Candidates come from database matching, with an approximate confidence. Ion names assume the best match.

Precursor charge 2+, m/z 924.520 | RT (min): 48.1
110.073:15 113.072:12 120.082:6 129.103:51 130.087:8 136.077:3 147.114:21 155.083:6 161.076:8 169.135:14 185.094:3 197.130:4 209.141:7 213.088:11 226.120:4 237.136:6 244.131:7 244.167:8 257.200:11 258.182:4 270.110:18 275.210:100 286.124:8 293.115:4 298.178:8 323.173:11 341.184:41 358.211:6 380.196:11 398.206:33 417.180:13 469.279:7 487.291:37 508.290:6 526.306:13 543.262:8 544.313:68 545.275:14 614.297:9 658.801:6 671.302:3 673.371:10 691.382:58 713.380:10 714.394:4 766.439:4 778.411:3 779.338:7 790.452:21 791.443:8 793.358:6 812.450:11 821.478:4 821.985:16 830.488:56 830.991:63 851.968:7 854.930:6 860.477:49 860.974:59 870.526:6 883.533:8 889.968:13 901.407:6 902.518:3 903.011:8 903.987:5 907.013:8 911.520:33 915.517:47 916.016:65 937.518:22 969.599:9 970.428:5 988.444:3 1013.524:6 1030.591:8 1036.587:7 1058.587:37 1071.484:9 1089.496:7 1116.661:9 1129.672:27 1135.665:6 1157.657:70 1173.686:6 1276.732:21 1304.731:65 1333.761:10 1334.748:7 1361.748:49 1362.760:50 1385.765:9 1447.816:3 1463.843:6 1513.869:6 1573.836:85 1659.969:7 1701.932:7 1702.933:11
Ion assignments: 120.082 -> imm F | 129.103 -> y1-H2O | 130.087 -> y1-NH3 | 147.114 -> y1 | 155.083 -> int. GP | 161.076 -> a2 | 169.135 -> int. PV-CO | 185.094 -> int. PD-CO | 197.130 -> int. PV | 213.088 -> int. PD | 244.131 -> int. DK | 257.200 -> y2-H2O | 258.182 -> y2-NH3 | 270.110 -> int. GPD | 275.210 -> y2 | 286.124 -> b3 | 298.178 -> int. PVT | 341.184 -> int. PDK | 398.206 -> int. GPDK | 417.180 -> int. FGPD | 469.279 -> y4-H2O | 487.291 -> y4 | 526.306 -> y5-H2O | 544.313 -> y5 | 673.371 -> y6-H2O | 691.382 -> y6 | 713.380 -> b7 | 778.411 -> b15-H2O 2+ | 790.452 -> y7 | 812.450 -> b8 | 821.478 -> y15-H2O 2+ | 830.488 -> y15 2+ | 830.991 -> y15 2+ M+1 | 911.520 -> b9 | 915.517 -> precursor-H2O 2+ | 916.016 -> precursor-H2O 2+ M+1 | 937.518 -> y8 | 1030.591 -> a10 | 1036.587 -> y9 | 1058.587 -> b10 | 1135.665 -> y10 | 1157.657 -> b11 | 1276.732 -> a12 | 1304.731 -> b12 | 1333.761 -> a13 | 1361.748 -> b13 | 1362.760 -> b13 M+1 | 1463.843 -> y13 | 1573.836 -> b15 | 1659.969 -> y15 | 1701.932 -> b16 | 1702.933 -> b16 M+1
Candidates, best first:
1. GMPVTARVVFVFGPDKK (near certain)
Molecular formula: C86H138N22O21S
Share of listed intensity explained: 74%
Taxon: Homo sapiens
Observed mass: 1847.025 Da

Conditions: The material is from Homo sapiens. Digestion enzyme: trypsin. The experiment used HCD for fragmentation.